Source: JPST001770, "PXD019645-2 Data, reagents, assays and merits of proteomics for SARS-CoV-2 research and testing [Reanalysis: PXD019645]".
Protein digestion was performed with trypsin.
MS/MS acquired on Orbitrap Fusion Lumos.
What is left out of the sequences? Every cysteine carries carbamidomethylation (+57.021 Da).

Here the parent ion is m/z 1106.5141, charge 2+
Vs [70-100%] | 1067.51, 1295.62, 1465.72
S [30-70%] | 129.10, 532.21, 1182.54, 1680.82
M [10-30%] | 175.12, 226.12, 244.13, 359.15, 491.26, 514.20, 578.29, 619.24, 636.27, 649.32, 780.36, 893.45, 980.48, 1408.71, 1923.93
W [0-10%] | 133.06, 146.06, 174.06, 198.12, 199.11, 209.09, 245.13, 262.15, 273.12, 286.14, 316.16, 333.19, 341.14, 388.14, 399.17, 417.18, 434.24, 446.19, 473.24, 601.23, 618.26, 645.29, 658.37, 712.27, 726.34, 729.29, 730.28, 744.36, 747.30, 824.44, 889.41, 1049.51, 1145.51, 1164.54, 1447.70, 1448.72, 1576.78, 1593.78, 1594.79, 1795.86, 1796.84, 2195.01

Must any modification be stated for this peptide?
Yes, it bears acetylation on the N-terminus.

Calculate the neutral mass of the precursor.
Using (m/z − 1.00728) × 2, the mass is 2211.014 Da.

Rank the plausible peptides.
(ac)-MDKDSQGLLDSSLMASGTASR
ID confidence: confident, 99%

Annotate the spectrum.
175.12 y1 | 262.15 y2 | 333.19 y3 | 434.24 y4 | 491.26 y5 | 578.29 y6 | 649.32 y7 | 780.36 y8 | 893.45 y9 | 980.48 y10 | 1067.51 y11 | 1182.54 y12 | 1295.62 y13 | 1408.71 y14 | 1465.72 y15 | 1593.78 y16 | 1680.82 y17 | 1923.93 y19 | 174.06 b1 | 417.18 b3 | 532.21 b4 | 619.24 b5 | 747.30 b6 | 1145.51 b10 | 316.16 y3-17 | 1049.51 y11-18 | 1164.54 y12-18 | 889.41 y18-18^2 | 399.17 b3-18 | 514.20 b4-18 | 601.23 b5-18 | 729.29 b6-18 | 146.06 a1 | 244.13 int. DK | 273.12 int. SQG | 359.15 int. DKD | 388.14 int. DSQG | 446.19 int. DKDS | 1594.79 y16+i